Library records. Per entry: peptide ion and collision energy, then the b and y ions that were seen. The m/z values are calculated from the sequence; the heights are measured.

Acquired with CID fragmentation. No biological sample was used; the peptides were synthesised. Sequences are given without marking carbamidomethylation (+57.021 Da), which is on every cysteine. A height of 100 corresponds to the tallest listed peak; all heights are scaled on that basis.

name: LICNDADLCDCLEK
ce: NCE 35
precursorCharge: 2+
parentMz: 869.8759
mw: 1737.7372
mz_values: [276.155,387.206,389.239,501.249,549.270,616.276,664.297,687.313,756.792,802.340,813.334,824.328,915.424,937.412,1052.439,1075.455,1123.476,1190.482,1238.503,1350.512,1352.546,1463.596,1512.576,1592.639]
intensity_values: [2,5,3,1,11,8,18,4,100,11,5,47,9,31,39,4,29,6,16,2,21,3,14,6]
ann: ["y2","b3","y3","b4","y4","b5","y5","b6","y12^2","b7","y13^2","y6","b8","y7","y8","b9","y9","b10","y10","b11","y11","b12","y12","b13"]

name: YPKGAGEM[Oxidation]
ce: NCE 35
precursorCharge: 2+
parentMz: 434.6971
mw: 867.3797
mz_values: [166.053,223.624,259.142,261.123,295.096,352.117,353.165,389.218,423.154,446.240,480.176,517.277,574.298,608.271,703.341,705.324]
intensity_values: [51,2,2,15,4,22,76,15,11,2,19,25,10,61,100,67]
ann: ["y1","b4^2","b5^2","b2","y2","y3","y7^2","b3","y4","b4","y5","b5","b6","y6","b7","y7"]

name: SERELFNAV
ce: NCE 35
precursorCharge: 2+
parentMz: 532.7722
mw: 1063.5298
mz_values: [189.123,303.166,373.183,438.714,450.235,474.233,502.226,563.319,615.310,692.361,762.378,848.462,876.421,947.458]
intensity_values: [6,7,4,3,10,100,3,1,14,1,16,2,14,9]
ann: ["y2","y3","b3","b7^2","y4","b8^2","b4","y5","b5","y6","b6","y7","b7","b8"]

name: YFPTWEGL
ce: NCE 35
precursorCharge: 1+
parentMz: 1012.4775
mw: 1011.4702
mz_values: [504.245,695.319,702.346,824.361,849.414,881.383]
intensity_values: [6,12,100,33,3,6]
ann: ["y4","b5","y6","b6","y7","b7"]

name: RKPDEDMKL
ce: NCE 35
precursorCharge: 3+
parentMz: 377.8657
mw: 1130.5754
mz_values: [132.102,249.145,260.197,285.203,313.666,318.157,371.180,391.237,436.700,497.283,500.748,506.264,635.307,741.353,872.393]
intensity_values: [4,5,5,1,1,2,100,8,6,2,12,1,2,3,3]
ann: ["y1","b4^2","y2","b2","b5^2","y5^2","b6^2","y3","b7^2","b4","b8^2","y4","y5","b6","b7"]

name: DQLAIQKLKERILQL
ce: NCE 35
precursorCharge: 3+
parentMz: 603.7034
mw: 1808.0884
mz_values: [244.093,260.160,357.177,399.229,428.214,450.287,506.829,541.298,570.877,584.340,634.906,642.430,662.391,691.448,718.933,726.967,771.472,775.475,783.509,839.504,899.567,910.536,1012.651]
intensity_values: [28,3,11,2,6,2,3,3,6,3,6,3,8,23,22,70,11,20,100,44,5,3,2]
ann: ["b2","y2","b3","b7^2","b4","y7^2","y8^2","b5","y9^2","b10^2","y10^2","y5","b11^2","y11^2","b12^2","y12^2","y6","b13^2","y13^2","b14^2","y7","b8","y8"]

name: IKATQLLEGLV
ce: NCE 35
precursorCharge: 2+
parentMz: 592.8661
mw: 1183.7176
mz_values: [231.170,242.186,288.192,313.223,384.753,414.271,417.234,477.785,530.318,534.327,536.324,542.330,643.403,655.414,768.498,771.461,872.509,897.540,943.546,954.562,1067.646,1071.641]
intensity_values: [5,8,8,1,4,8,20,41,23,100,5,34,18,34,70,9,3,55,14,49,31,1]
ann: ["y2","b2","y3","b3","b7^2","b4","y4","b9^2","y5","b10^2","y10^2","b5","y6","b6","b7","y7","y8","b8","y9","b9","b10","y10"]

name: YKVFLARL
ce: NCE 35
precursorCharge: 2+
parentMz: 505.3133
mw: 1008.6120
mz_values: [288.203,292.166,359.240,391.234,423.782,439.766,472.324,538.302,619.393,651.386,718.461,722.424]
intensity_values: [2,39,8,26,15,15,12,4,61,4,100,1]
ann: ["y2","b2","y3","b3","y7^2","b7^2","y4","b4","y5","b5","y6","b6"]

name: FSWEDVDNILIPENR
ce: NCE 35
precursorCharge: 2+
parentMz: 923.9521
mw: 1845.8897
mz_values: [289.162,515.257,628.341,741.425,764.325,850.418,854.509,879.352,968.552,1083.579,1106.479,1219.563,1297.675,1332.647]
intensity_values: [4,100,11,7,3,4,2,2,2,3,6,9,3,79]
ann: ["y2","y4","y5","y6","b6","y14^2","y7","b7","y8","y9","b9","b10","y11","b11"]

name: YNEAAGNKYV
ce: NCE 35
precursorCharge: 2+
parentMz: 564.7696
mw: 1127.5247
mz_values: [278.114,281.150,326.177,407.156,409.245,424.698,426.217,478.193,483.238,506.230,523.287,549.230,580.309,606.252,651.346,720.295,722.383,848.390,851.426,965.469,1011.453]
intensity_values: [25,19,2,14,11,6,2,32,10,100,14,27,36,3,40,6,25,54,30,3,32]
ann: ["b2","y2","y6^2","b3","y3","b8^2","y8^2","b4","y9^2","b9^2","y4","b5","y5","b6","y6","b7","y7","b8","y8","y9","b9"]